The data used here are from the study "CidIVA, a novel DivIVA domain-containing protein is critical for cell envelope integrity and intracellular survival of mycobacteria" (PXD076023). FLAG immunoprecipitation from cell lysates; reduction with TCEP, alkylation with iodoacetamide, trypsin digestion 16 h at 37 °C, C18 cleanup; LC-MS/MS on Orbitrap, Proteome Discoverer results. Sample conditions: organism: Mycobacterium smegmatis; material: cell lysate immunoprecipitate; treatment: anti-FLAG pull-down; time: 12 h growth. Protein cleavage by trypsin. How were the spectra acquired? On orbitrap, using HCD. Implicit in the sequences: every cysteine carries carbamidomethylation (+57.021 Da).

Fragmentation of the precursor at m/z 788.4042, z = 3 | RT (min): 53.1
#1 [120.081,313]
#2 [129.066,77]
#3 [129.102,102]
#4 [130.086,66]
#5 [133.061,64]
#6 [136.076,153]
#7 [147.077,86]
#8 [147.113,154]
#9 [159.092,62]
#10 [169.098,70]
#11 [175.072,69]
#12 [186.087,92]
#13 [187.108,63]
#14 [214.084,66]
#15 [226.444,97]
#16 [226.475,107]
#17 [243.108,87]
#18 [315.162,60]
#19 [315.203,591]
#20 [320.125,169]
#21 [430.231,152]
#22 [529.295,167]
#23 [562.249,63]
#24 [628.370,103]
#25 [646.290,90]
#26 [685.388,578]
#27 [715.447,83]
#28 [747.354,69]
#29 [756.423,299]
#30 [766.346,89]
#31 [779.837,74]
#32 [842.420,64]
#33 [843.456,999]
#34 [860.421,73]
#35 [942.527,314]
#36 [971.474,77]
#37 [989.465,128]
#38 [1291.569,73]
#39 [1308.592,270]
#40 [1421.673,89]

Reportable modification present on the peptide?
The answer is no.

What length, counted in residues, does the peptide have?
It has 24 residues.

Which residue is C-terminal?
Lysine (K).

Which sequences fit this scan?
GQGFNAATLEFGDLVSAGVVDPAK (99%)

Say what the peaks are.
147.113 y1; 315.203 y3; 430.231 y4; 529.295 y5; 628.370 y6; 685.388 y7; 756.423 y8; 843.456 y9; 942.527 y10; 186.087 b2; 243.108 b3; 646.290 b7; 747.354 b8; 860.421 b9; 989.465 b10; 1308.592 b13; 1421.673 b14; 129.102 y1-H2O; 130.086 y1-NH3; 842.420 b9-H2O; 971.474 b10-H2O; 1291.569 b13-NH3; 129.066 internal-AG; 169.098 internal-PA; 187.108 internal-VS; 320.125 internal-FGD; 120.081 immonium F

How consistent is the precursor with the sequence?
Calculated m/z: 788.4008; error: +4.3 ppm.

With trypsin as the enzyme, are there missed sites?
Missed sites: 0.

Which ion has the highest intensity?
mz=843.456; ion=y9; description=the last 9 residues (SAGVVDPAK), charge 1+